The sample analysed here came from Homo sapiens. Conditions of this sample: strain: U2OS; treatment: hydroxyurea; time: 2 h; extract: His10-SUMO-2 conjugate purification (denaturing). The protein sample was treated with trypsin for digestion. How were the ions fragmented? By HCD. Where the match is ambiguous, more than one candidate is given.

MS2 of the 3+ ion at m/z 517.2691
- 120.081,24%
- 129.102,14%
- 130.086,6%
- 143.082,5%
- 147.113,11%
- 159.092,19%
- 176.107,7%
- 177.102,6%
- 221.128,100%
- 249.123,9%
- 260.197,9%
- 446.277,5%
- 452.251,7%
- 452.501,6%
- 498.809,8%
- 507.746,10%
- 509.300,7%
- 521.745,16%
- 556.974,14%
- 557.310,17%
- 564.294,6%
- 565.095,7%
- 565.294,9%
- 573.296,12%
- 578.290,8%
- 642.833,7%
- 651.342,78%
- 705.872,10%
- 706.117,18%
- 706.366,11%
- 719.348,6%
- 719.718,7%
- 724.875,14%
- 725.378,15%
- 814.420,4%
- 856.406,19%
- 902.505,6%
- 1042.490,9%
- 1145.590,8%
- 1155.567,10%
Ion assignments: y1 +K = 147.113, y2 +I = 260.197, y3 +W = 446.277, y6 +YRH = 902.505, y8 +NE = 1145.590, y8^2 = 573.296, y10^2 +GV = 651.342, y11^2 +F = 724.875, b2 +TF = 249.123, y1-18 = 129.102, y1-17 = 130.086, y8-18^2 = 564.294, y10-17^2 = 642.833, a2 = 221.128, imm(F) = 120.081, imm(W) = 159.092, y11^2 13C = 725.378
Call: TFGVNEYRHWIK (confident)
Modified residues: none | Molecular formula: C73H104N20O18 | Theoretical neutral mass: 1548.7837 Da | Matched intensity: 61% | Organism: Homo sapiens | Precursor neutral mass: 1548.785 Da